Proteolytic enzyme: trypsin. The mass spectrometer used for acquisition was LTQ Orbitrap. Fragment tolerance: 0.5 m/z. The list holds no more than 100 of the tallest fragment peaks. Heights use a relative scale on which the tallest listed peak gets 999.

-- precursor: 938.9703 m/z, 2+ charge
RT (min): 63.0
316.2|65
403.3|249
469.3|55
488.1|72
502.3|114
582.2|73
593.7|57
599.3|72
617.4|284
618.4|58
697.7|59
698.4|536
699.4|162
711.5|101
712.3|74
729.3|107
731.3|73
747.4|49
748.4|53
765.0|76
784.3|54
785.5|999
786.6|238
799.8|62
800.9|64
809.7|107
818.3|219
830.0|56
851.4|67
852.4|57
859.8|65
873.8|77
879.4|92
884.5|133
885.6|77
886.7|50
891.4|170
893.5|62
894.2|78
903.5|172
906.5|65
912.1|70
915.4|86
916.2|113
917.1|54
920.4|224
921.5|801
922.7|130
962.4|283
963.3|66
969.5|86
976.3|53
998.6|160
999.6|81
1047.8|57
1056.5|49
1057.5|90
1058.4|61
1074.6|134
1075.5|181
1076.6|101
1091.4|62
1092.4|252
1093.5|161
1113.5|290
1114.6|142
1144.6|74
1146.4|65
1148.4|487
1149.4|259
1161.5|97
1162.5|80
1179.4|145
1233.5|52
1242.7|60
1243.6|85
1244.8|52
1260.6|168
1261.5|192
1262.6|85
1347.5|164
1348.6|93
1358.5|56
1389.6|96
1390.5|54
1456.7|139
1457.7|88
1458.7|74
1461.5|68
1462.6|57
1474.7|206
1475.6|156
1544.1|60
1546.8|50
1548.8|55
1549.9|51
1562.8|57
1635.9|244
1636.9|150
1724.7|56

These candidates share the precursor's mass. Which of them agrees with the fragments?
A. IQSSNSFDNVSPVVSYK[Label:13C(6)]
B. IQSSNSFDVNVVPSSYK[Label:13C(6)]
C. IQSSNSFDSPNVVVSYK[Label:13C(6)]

Option A.

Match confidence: 99%
Identified fragments: 316.2 y2, 403.3 y3, 502.3 y4, 599.3 b6-H2O, 617.4 b6, 618.4 b6 M+1, 698.4 y6, 699.4 y6 M+1, 731.3 y13^2, 747.4 b7-NH3, 785.5 y7, 786.6 y7 M+1, 818.3 y15^2, 851.4 a8, 879.4 b8, 884.5 y8, 885.6 y8 M+1, 976.3 b9-NH3, 998.6 y9, 999.6 y9 M+1, 1074.6 b10-H2O, 1075.5 b10-NH3, 1076.6 b10-NH3 M+1, 1092.4 b10, 1093.5 b10 M+1, 1113.5 y10, 1114.6 y10 M+1, 1161.5 b11-H2O, 1179.4 b11, 1242.7 y11-H2O, 1243.6 y11-NH3, 1244.8 y11-NH3 M+1, 1260.6 y11, 1358.5 b13-NH3, 1456.7 b14-H2O, 1474.7 b14, 1475.6 b14 M+1, 1548.8 y14, 1549.9 y14 M+1, 1635.9 y15, 1636.9 y15 M+1, 1724.7 b16